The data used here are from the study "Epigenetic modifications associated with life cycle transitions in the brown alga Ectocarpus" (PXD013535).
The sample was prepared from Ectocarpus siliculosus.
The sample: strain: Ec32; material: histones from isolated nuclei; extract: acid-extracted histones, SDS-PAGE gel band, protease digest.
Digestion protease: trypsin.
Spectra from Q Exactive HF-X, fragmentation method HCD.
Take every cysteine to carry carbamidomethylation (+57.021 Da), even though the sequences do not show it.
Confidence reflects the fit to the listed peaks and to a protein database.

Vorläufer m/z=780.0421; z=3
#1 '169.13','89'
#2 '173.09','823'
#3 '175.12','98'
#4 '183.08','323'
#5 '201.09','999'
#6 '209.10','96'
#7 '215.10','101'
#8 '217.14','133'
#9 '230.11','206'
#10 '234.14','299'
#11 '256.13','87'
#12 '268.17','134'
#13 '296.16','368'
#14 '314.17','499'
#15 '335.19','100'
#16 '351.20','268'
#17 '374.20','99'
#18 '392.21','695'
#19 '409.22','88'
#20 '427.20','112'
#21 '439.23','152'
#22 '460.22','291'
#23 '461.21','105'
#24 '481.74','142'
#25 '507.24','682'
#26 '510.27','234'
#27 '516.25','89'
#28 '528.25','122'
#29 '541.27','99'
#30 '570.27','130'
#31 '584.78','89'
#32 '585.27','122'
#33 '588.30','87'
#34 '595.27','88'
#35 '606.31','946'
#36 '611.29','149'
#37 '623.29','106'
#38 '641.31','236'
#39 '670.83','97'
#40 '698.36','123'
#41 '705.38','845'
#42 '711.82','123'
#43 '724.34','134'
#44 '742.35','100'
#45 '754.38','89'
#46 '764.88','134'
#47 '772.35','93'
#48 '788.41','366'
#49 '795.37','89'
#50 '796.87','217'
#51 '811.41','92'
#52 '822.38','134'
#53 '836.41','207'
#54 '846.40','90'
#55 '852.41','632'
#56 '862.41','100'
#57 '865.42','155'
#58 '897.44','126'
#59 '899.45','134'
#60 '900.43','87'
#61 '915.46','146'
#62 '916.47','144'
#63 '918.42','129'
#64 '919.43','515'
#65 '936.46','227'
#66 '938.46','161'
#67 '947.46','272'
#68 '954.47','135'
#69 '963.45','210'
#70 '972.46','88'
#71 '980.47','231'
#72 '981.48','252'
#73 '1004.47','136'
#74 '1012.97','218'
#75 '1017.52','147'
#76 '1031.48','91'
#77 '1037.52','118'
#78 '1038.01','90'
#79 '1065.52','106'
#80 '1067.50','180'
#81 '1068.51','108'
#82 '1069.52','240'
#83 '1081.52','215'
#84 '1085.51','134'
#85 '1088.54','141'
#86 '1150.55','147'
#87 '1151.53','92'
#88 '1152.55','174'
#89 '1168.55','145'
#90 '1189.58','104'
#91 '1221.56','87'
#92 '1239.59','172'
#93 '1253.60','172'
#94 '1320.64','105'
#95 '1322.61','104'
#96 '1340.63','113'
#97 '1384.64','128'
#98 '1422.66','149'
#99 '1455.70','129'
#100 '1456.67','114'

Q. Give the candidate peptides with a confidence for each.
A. EALMTTVHAMTATQM[Oxidation]VVDGTSK, confident

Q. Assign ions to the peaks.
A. 173.09 a2 | 183.08 b2-18 | 201.09 b2 | 209.10 int(HA) | 215.10 int(VD) | 230.11 int(TQ) | 234.14 y2 | 296.16 b3-18 | 314.17 b3 | 335.19 y3 | 374.20 y4-18 | 392.21 y4 | 409.22 int(TVHA) | 427.20 b4-18 | 439.23 int(TTVH) | 481.74 y9-18^2 | 507.24 y5 | 528.25 b5-18 | 541.27 y10^2 | 584.78 b11-18^2 | 588.30 y6-18 | 606.31 y6 | 670.83 b13-18^2 | 705.38 y7 | 764.88 y15-64^2 | 788.41 y8-64 | 796.87 y15^2 | 846.40 y16^2 | 852.41 y8 | 865.42 b8-18 | 915.46 y18-64^2 | 916.47 y9-64 | 936.46 b9-18 | 938.46 y18-18^2 | 947.46 y18^2 | 954.47 b9 | 963.45 y9-17 | 980.47 y9 | 981.48 y9 isotope | 1004.47 y19-17^2 | 1012.97 y19^2 | 1017.52 y10-64 | 1037.52 y20-64^2 | 1067.50 b10-18 | 1069.52 y20^2 | 1081.52 y10 | 1085.51 b10 | 1152.55 y11 | 1168.55 b11-18 | 1239.59 b12-18 | 1253.60 y12 | 1340.63 b13-18 | 1384.64 y13

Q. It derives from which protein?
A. Glyceraldehyde-3-phosphate dehydrogenase (GAP, D7FSU9), residues 214 to 235.

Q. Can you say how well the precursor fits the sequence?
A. The theoretical value, m/z 780.0411, yields a relative error of +1.3 ppm.

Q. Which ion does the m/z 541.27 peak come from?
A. You are looking at y10^2 at m/z 541.27, which corresponds to the last 10 residues (TQMVVDGTSK), charge 2+.